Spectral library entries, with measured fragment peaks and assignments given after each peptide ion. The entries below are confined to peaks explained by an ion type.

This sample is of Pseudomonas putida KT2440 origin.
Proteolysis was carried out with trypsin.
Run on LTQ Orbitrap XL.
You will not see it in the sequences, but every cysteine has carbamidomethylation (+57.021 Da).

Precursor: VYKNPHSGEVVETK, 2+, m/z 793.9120
129.102	999 [y1-18];
235.144	216 [a2];
248.161	342 [y2];
359.193	59 [y3-18];
488.250	24 [b4-17];
493.247	50 [y9^2];
505.278	487 [b4];
598.795	48 [y11^2];
662.846	406 [y12^2];
744.380	125 [y13^2];
785.408	58 [prec-17^2];
848.440	88 [y8];
985.494	121 [y9];
1082.545	992 [y10];
1196.591	306 [y11];
1339.668	175 [b12]
Match probability: 99%

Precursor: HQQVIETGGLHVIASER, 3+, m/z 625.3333
175.119	232 [y1];
249.097	249 [b2-17];
266.124	604 [b2];
406.224	391 [y7^2];
462.228	223 [y4];
570.313	127 [y11^2];
575.313	999 [y5];
600.812	386 [b11^2];
674.383	719 [y6];
691.374	126 [y13^2];
796.426	68 [y15-17^2];
811.435	252 [y7];
1063.548	257 [b10]
Match probability: 99%

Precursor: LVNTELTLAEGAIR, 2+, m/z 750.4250
175.119	259 [y1];
185.165	810 [a2];
213.160	362 [b2];
216.098	315 [int. NT];
327.202	68 [b3];
416.261	229 [y4];
545.305	123 [y5];
616.342	616 [y6];
729.423	434 [y7];
830.474	999 [y8];
943.557	998 [y9];
1072.598	304 [y10];
1173.657	250 [y11];
1287.686	514 [y12]
Match probability: 99%